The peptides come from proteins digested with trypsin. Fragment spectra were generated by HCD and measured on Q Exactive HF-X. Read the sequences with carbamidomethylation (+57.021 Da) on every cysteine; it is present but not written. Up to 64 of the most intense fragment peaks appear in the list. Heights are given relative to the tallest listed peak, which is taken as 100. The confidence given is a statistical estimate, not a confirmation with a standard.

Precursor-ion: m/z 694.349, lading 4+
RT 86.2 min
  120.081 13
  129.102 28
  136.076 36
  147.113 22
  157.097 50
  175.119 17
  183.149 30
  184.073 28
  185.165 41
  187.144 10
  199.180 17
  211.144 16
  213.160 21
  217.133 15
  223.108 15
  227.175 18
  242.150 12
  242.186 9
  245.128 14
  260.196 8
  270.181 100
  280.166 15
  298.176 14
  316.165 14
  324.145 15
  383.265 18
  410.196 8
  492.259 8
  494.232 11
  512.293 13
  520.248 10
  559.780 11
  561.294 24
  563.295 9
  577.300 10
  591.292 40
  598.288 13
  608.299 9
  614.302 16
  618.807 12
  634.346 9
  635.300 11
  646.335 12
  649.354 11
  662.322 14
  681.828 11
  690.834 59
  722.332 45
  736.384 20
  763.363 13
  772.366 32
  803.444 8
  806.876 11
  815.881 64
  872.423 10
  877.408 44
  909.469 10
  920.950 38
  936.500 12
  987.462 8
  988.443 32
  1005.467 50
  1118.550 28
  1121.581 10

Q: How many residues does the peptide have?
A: The peptide is 27 residues long.

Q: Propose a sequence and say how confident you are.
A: {"LVPFAGFAMPLSYGSDGGASLSHTHVR": "99%"}

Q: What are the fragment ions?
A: 120.08 (imm F), 136.08 (imm Y), 175.12 (y1), 185.17 (a2), 213.16 (b2), 280.17 (int PLS-H2O), 298.18 (int PLS), 316.17 (int PFA), 512.29 (y4), 561.29 (y11^2), 591.29 (int PFAGFA), 614.30 (y18^3), 618.81 (y12^2), 649.35 (y5), 662.32 (y13^2), 681.83 (y14-H2O^2), 690.83 (y14^2), 736.38 (y6), 763.36 (y15-H2O^2), 772.37 (y15^2), 803.44 (b8), 806.88 (y16-H2O^2), 815.88 (y16^2), 872.42 (y17^2), 920.95 (y18^2), 936.50 (y8), 1121.58 (y11)